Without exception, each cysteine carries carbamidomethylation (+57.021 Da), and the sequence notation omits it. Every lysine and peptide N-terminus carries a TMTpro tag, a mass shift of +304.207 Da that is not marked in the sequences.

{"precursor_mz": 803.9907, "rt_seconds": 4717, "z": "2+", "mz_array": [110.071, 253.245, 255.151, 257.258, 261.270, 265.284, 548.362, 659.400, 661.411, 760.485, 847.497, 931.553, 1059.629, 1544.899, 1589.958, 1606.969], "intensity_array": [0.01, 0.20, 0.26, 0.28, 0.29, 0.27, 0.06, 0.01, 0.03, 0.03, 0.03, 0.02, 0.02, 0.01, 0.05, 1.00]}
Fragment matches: y2 +PK 548.36; y5 +GNQ 847.50; b4 661.41; b5 +V 760.49; b7 +GN 931.55; b8 +Q 1059.63; y3-NH3 659.40; p 1606.97
Possible identities:
1) SVGIVGNQPK (0.90)
Molecular formula: C59[13C]14H125N15[15N]4O20
Precursor error: -1.9 ppm
Share of listed intensity explained: 47%
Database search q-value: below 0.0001
Precursor neutral mass: 1605.967 Da
Stretches of unproven order: S1-I4, G6-N7, P9-K10

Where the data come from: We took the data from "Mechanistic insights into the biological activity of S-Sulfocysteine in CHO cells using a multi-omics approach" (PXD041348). The sample was sourced from Cricetulus griseus. Recorded for this sample: run type: fraction series; strain: CHO-K1 GS; material: cells; extract: tryptic peptides, high pH reversed-phase fraction; fraction: fraction 4. Digestion protease: trypsin. Measured on timsTOF Pro.